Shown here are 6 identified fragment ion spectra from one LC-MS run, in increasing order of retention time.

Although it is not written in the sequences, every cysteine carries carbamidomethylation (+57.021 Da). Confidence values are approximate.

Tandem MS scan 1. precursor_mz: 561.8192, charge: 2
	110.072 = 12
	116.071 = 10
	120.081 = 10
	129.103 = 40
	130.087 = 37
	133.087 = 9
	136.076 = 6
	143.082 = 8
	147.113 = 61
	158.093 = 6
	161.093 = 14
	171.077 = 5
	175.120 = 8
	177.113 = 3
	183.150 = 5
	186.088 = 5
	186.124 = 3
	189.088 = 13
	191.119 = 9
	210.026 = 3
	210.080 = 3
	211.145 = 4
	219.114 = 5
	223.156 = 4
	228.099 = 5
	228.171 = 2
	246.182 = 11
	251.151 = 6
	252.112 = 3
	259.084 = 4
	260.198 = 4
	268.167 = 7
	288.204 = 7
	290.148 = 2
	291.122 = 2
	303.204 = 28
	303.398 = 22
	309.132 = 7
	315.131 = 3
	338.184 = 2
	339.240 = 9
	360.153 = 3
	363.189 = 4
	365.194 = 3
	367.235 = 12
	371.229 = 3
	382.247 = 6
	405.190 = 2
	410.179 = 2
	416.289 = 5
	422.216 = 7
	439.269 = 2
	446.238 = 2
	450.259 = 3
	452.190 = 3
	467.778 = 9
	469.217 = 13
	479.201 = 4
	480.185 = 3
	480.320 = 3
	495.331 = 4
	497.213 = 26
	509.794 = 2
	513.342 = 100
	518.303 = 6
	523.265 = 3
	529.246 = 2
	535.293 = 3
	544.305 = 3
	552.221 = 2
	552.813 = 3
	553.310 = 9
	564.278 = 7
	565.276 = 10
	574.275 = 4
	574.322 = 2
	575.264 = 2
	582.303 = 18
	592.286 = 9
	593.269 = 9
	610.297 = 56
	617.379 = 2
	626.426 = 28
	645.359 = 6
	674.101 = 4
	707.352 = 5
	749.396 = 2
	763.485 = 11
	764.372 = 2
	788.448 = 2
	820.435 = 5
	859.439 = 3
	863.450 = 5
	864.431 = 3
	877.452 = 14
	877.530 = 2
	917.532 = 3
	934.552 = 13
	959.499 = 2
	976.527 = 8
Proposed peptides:
* STGNHIPIGVK, 0.99
Peak identities: 147.113 y1; 246.182 y2; 303.204 y3; 416.289 y4; 513.342 y5; 626.426 y6; 763.485 y7; 382.247 y7^2; 877.530 y8; 439.269 y8^2; 934.552 y9; 467.778 y9^2; 518.303 y10^2; 189.088 b2; 360.153 b4; 497.213 b5; 610.297 b6; 707.352 b7; 820.435 b8; 877.452 b9; 976.527 b10; 129.103 y1-H2O; 130.087 y1-NH3; 228.171 y2-H2O; 917.532 y9-NH3; 509.794 y10-NH3^2; 171.077 b2-H2O; 228.099 b3-H2O; 479.201 b5-H2O; 480.185 b5-NH3; 592.286 b6-H2O; 593.269 b6-NH3; 859.439 b9-H2O; 959.499 b10-NH3; 161.093 a2; 469.217 a5; 582.303 a6; 552.813 p-H2O^2; 553.310 p-NH3^2; 183.150 int(IP-CO); 211.145 int(IP); 223.156 int(HI-CO); 251.151 int(HI); 252.112 int(NH); 268.167 int(PIG); 309.132 int(GNH); 365.194 int(NHI); 367.235 int(PIGV); 410.179 int(TGNH); 422.216 int(GNHI); 110.072 immonium H

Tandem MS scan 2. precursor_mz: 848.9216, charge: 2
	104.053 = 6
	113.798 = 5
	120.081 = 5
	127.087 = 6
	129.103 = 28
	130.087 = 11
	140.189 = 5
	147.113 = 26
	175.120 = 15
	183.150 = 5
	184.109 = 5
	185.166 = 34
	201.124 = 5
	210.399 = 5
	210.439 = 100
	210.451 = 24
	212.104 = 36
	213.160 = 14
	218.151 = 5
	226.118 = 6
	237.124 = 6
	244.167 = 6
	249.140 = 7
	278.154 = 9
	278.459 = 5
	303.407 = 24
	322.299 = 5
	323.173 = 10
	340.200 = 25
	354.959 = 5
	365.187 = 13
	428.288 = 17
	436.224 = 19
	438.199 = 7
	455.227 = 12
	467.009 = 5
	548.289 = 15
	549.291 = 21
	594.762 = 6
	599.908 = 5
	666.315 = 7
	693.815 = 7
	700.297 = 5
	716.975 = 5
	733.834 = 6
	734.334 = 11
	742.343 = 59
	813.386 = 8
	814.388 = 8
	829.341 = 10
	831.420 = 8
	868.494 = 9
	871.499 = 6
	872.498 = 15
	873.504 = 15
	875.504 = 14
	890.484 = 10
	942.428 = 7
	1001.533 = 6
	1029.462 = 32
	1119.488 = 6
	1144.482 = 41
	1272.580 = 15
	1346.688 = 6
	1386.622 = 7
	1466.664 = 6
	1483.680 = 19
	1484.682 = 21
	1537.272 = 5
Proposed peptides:
* VLPNKDSEFTEASMK at M+1, 0.99
Peak identities: 147.113 y1; 278.154 y2; 365.187 y3; 436.224 y4; 666.315 y6; 813.386 y7; 942.428 y8; 1029.462 y9; 1144.482 y10; 1272.580 y11; 1386.622 y12; 693.815 y12^2; 1483.680 y13; 742.343 y13^2; 213.160 b2; 129.103 y1-H2O; 130.087 y1-NH3; 1466.664 y13-NH3; 733.834 y13-NH3^2; 185.166 a2; 340.200 int(PNK); 455.227 int(PNKD); 104.053 immonium M; 120.081 immonium F; 734.334 y13-NH3^2+i; 814.388 y7+i; 1484.682 y13+i

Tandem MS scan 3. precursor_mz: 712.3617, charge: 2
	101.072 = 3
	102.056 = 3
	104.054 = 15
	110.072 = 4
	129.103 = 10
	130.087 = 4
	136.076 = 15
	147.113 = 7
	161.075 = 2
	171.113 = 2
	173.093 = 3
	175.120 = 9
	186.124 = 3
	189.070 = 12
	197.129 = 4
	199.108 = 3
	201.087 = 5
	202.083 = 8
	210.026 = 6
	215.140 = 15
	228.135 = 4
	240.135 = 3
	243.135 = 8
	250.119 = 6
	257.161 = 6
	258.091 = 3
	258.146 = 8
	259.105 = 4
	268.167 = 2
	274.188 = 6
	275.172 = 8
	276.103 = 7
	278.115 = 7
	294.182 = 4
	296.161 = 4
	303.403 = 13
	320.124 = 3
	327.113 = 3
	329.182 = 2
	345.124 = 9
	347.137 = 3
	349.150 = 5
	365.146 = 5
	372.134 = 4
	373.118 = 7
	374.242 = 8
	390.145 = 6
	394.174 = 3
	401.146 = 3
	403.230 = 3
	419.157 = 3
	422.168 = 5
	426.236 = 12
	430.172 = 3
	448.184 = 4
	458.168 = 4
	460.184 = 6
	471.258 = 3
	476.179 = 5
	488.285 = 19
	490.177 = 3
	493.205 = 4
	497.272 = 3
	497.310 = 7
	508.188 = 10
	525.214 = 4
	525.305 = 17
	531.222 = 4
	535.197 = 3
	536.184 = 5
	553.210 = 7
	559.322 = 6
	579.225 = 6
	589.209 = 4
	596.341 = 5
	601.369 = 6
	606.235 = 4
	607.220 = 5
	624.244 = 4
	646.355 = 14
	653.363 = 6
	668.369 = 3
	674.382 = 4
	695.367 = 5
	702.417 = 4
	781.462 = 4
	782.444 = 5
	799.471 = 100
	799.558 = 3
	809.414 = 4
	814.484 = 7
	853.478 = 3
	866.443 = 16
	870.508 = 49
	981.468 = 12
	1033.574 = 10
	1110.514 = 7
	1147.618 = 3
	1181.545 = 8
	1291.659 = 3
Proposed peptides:
* MGSNYAPTINVQK at M+1, 0.99
Peak identities: 147.113 y1; 275.172 y2; 374.242 y3; 488.285 y4; 601.369 y5; 702.417 y6; 799.471 y7; 870.508 y8; 1033.574 y9; 1147.618 y10; 1291.659 y12; 189.070 b2; 276.103 b3; 390.145 b4; 553.210 b5; 624.244 b6; 129.103 y1-H2O; 130.087 y1-NH3; 257.161 y2-H2O; 258.146 y2-NH3; 471.258 y4-NH3; 781.462 y7-H2O; 782.444 y7-NH3; 853.478 y8-NH3; 258.091 b3-H2O; 372.134 b4-H2O; 373.118 b4-NH3; 535.197 b5-H2O; 536.184 b5-NH3; 606.235 b6-H2O; 607.220 b6-NH3; 161.075 a2; 525.214 a5; 171.113 int(PT-CO); 197.129 int(TI-H2O); 199.108 int(PT); 202.083 int(SN); 215.140 int(TI); 228.135 int(IN); 250.119 int(NY-CO); 259.105 int(GSN); 278.115 int(NY); 329.182 int(TIN); 347.137 int(SNY-H2O); 349.150 int(NYA); 365.146 int(SNY); 422.168 int(GSNY); 426.236 int(PTIN); 525.305 int(PTINV); 653.363 int(PTINVQ); 101.072 immonium Q; 104.054 immonium M; 136.076 immonium Y

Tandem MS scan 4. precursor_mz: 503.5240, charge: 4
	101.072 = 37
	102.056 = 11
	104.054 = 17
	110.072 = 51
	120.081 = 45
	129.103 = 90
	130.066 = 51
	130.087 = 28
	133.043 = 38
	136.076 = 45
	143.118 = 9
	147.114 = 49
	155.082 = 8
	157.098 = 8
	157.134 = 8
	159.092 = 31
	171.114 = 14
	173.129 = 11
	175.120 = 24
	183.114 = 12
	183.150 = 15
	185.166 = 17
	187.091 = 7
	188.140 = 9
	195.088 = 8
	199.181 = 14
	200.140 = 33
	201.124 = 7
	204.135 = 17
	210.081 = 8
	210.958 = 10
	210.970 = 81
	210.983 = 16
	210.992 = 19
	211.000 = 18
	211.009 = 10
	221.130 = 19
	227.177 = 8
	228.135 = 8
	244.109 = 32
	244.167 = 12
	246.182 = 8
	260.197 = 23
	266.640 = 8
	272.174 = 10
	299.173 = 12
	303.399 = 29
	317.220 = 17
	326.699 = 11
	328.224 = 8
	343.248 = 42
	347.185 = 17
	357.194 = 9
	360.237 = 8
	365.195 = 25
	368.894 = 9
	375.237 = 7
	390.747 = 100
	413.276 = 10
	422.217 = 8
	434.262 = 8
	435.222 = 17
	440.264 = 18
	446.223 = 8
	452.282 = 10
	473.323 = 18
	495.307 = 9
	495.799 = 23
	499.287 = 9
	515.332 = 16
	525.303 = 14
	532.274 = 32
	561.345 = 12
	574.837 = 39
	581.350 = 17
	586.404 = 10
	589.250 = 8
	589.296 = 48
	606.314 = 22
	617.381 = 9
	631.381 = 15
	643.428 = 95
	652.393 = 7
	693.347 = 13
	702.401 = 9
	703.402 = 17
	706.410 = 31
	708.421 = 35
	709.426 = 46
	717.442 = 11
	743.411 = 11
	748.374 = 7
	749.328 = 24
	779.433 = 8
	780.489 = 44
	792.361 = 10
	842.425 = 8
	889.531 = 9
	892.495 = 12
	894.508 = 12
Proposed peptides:
* KMTAPGPRPLVLCGPSGSGK at M+1, 0.90
Peak identities: 147.114 y1; 204.135 y2; 435.222 y5; 532.274 y6; 266.640 y6^2; 589.296 y7; 749.328 y8; 525.303 b10^2; 574.837 b11^2; 631.381 b12^2; 129.103 y1-H2O; 130.087 y1-NH3; 779.433 b15-H2O^2; 104.054 immonium M; 133.043 immonium C(cam)

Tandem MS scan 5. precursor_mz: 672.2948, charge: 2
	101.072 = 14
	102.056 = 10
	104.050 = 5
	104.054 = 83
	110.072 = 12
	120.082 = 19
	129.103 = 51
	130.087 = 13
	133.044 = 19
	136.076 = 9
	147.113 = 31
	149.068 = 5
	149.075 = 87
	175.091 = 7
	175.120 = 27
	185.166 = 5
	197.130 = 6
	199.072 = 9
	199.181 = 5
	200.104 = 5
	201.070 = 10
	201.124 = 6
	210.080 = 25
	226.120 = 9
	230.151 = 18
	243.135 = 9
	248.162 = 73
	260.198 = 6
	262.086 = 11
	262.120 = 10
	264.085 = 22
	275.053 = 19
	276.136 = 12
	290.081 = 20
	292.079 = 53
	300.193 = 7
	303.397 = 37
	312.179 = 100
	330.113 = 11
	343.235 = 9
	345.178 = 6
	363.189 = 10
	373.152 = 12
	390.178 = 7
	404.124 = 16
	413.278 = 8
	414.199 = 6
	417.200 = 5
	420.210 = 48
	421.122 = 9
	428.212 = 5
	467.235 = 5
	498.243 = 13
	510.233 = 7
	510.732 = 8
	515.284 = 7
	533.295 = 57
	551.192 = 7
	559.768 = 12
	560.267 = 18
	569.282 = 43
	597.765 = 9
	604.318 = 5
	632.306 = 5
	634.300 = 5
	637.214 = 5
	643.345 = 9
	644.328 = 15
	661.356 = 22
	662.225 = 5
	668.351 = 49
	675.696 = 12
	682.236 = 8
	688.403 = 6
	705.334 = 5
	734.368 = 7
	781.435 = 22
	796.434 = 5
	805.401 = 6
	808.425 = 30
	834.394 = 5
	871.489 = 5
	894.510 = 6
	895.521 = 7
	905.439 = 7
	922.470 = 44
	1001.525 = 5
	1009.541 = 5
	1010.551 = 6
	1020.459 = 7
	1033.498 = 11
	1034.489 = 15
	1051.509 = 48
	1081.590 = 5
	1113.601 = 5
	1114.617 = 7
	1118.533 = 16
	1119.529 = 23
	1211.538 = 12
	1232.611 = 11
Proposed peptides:
* MCENFQLGDTK at M+1, 0.99
Peak identities: 147.113 y1; 248.162 y2; 363.189 y3; 420.210 y4; 533.295 y5; 661.356 y6; 808.425 y7; 922.470 y8; 1051.509 y9; 1211.538 y10; 292.079 b2; 421.122 b3; 682.236 b5; 129.103 y1-H2O; 130.087 y1-NH3; 230.151 y2-H2O; 345.178 y3-H2O; 515.284 y5-H2O; 643.345 y6-H2O; 644.328 y6-NH3; 905.439 y8-NH3; 1033.498 y9-H2O; 1034.489 y9-NH3; 597.765 y10-NH3^2; 264.085 a2; 262.086 int(CE-CO); 262.120 int(NF); 276.136 int(FQ); 290.081 int(CE); 390.178 int(NFQ); 404.124 int(CEN); 414.199 int(QLGD); 551.192 int(CENF); 101.072 immonium Q; 102.056 immonium E; 104.054 immonium M; 120.082 immonium F; 133.044 immonium C(cam)

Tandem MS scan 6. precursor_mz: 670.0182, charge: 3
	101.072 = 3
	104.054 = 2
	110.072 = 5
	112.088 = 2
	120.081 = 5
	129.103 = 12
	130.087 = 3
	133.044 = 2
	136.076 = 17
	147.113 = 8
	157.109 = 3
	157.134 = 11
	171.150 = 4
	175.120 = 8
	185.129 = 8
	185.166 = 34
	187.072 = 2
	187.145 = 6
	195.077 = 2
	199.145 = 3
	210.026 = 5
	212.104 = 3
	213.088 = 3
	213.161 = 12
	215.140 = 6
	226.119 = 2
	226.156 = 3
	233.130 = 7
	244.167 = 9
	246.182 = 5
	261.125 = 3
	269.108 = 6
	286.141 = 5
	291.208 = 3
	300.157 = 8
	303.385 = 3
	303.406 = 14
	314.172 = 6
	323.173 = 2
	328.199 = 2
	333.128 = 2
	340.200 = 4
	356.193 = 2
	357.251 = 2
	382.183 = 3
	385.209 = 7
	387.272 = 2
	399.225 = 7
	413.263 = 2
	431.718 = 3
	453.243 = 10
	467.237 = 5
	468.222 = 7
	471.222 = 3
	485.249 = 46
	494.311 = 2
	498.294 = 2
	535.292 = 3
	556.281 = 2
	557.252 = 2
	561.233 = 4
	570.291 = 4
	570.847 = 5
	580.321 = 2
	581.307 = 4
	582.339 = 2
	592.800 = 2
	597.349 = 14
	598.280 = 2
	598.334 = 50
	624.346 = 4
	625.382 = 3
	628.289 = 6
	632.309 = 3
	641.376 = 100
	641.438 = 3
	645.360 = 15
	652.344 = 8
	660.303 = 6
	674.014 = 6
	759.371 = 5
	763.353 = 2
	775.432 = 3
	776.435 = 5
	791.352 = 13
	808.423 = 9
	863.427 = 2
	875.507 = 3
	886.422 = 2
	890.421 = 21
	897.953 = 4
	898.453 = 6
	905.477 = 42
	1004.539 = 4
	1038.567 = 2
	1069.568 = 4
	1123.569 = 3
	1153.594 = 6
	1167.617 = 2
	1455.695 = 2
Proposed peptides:
* VIPNKGCAYVPYGGGEVVK at M+1, 0.90
* VIPN[+0.9840]KGCAYVPYGGGEVVK, 0.10
Peak identities under the best match: 147.113 y1; 246.182 y2; 645.360 y7; 808.423 y8; 905.477 y9; 453.243 y9^2; 1004.539 y10; 1167.617 y11; 1455.695 y14; 897.953 y17^2; 213.161 b2; 385.209 b7^2; 129.103 y1-H2O; 130.087 y1-NH3; 185.166 a2; 286.141 int(GEV); 340.200 int(PNK); 557.252 int(PNKGC); 561.233 int(PYGGGE); 628.289 int(PNKGCA); 133.044 immonium C(cam); 136.076 immonium Y; 898.453 y17^2+i

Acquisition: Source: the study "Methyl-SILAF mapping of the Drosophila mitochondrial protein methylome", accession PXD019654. Organism: Drosophila melanogaster. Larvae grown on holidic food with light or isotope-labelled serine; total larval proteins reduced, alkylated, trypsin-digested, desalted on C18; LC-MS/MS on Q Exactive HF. Peptides were produced with trypsin as the protease. Which fragmentation method? HCD.